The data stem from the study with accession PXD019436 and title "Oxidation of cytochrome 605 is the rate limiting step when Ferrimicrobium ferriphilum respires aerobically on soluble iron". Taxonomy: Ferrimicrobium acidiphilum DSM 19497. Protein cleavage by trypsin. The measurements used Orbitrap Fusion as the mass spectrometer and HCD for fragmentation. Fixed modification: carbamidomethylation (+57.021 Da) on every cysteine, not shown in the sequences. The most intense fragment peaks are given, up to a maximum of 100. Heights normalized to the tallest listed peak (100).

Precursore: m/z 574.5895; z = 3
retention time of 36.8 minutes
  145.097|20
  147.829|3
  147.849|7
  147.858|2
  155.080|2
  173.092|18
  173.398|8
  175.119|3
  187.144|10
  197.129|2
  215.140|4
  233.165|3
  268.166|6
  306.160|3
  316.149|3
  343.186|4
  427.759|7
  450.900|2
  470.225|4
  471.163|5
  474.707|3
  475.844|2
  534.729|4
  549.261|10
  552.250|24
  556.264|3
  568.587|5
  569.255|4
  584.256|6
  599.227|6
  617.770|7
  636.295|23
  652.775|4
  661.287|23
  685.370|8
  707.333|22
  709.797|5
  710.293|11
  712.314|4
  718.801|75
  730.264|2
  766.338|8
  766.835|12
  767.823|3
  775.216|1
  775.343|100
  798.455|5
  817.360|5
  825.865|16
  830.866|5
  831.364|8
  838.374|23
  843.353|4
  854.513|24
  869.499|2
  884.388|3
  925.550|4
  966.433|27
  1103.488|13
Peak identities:
y1 175.12
y2 306.16
y4 549.26
y5 636.30
y6 707.33
y7 838.37
y8 966.43
y9 1103.49
y9^2 552.25
y10^2 617.77
y11^2 661.29
y12^2 718.80
y13^2 775.34
y14^2 825.87
b2 173.09
b8 884.39
y11-NH3^2 652.78
y12-H2O^2 709.80
y12-NH3^2 710.29
y13-H2O^2 766.34
y13-NH3^2 766.84
y14-NH3^2 817.36
b2-H2O 155.08
b3-H2O 268.17
b5-H2O 470.23
a2 145.10
precursor-H2O^3 568.59
TL-CO internal 187.14
TL-H2O internal 197.13
TL internal 215.14
LDS internal 316.15
Peptide call: ATLDSMHQMASGWMR (confident)
Modified residues: none
Share of listed intensity explained: 78%
Bond coverage: 13 of 14
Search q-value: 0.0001
Source protein: Large ribosomal subunit assembly factor BipA (typA, A0A0D8FY38)
Residues: 424-438
Species: Ferrimicrobium acidiphilum
Residues whose order the peaks leave open: G12-W13